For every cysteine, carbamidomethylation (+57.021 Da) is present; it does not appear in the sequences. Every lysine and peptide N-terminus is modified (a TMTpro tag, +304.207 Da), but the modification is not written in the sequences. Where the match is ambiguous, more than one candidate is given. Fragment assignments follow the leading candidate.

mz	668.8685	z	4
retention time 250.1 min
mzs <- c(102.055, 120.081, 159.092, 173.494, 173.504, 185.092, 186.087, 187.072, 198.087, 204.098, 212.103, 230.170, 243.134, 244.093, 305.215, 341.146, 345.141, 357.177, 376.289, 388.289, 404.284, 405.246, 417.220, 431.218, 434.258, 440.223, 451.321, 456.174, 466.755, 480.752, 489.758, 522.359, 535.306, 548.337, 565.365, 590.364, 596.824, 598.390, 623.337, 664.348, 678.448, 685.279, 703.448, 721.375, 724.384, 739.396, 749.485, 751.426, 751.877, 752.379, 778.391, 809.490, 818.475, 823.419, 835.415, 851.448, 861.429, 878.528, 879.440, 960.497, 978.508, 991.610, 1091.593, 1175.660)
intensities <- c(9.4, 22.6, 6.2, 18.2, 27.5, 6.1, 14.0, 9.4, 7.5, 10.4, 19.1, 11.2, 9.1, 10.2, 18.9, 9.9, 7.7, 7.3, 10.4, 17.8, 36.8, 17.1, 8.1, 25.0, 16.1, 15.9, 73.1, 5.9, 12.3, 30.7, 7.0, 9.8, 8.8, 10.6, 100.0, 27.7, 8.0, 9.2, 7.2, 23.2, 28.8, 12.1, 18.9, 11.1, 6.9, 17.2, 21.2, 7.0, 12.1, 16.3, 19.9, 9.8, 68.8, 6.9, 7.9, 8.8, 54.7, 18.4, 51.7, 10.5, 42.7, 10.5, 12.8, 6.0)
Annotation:
* 451.321 = y1 +K
* 565.365 = y2 +N
* 678.448 = y3 +I
* 749.485 = y4 +A
* 878.528 = y5 +E
* 991.610 = y6 +L
* 434.258 = b1 +E
* 535.306 = b2 +T
* 664.348 = b3 +E
* 721.375 = b4 +G
* 778.391 = b5 +G
* 879.440 = b6 +T
* 978.508 = b7 +V
* 1091.593 = b8 +L
* 548.337 = y2-NH3
* 861.429 = b6-H2O
* 960.497 = b7-H2O
* 851.448 = a6
* 187.072 = EG internal
* 243.134 = EL internal
* 244.093 = EGG internal
* 345.141 = TEGG internal
* 431.218 = TSEL internal
* 102.055 = imm(E)
* 305.215 = cleaved tag
Best match: ETEGGTVLTATTSELEAINK
How sure: almost certain, 99%
Chemical formula: C102[13C]14H196N24[15N]4O42; Calculated mass: 2671.4413 Da; Error: +1.3 ppm; Intensity explained: 52%; Bond coverage: 14 of 19; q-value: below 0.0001; Precursor neutral mass: 2671.445 Da; Order taken from the database: T9-E14

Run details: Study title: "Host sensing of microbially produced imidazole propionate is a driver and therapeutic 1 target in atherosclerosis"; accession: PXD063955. Material from Mus musculus was analysed. Proteins were cut into peptides with trypsin. The instrument was Orbitrap Fusion, and the fragmentation method was HCD.